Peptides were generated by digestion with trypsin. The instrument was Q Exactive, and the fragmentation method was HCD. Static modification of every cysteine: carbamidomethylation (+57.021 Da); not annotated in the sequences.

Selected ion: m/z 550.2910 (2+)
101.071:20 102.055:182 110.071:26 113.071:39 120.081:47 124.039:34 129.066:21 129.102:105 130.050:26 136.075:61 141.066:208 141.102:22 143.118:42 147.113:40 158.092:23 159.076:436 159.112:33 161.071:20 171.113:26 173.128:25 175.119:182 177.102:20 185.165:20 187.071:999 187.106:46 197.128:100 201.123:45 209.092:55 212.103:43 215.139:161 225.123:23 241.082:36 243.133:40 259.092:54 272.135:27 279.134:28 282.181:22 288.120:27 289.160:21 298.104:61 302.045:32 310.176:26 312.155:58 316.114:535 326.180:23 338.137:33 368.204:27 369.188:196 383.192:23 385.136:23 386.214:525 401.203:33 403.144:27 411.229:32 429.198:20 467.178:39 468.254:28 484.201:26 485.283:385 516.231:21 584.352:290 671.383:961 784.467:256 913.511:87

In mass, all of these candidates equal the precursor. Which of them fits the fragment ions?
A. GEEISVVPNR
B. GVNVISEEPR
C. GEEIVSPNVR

A; GEEISVVPNR. Matching the b and y ions to the spectrum gives 12 for A, 1 for B and 8 for C.

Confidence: near certain, 99%
What each peak is:
102.055,immonium E
158.092,y1-NH3
159.076,a2
159.112,internal SV-CO
173.128,internal IS-CO
175.119,y1
187.071,b2
187.106,internal SV
197.128,internal VP
201.123,internal IS
212.103,internal PN
215.139,internal EI-CO
225.123,internal EI-H2O
241.082,internal EE-H2O
243.133,internal EI
259.092,internal EE
272.135,y2-NH3
288.120,a3
289.160,y2
298.104,b3-H2O
316.114,b3
368.204,y3-H2O
369.188,y3-NH3
386.214,y3
401.203,a4
429.198,b4
468.254,y4-NH3
485.283,y4
516.231,b5
584.352,y5
671.383,y6
784.467,y7
913.511,y8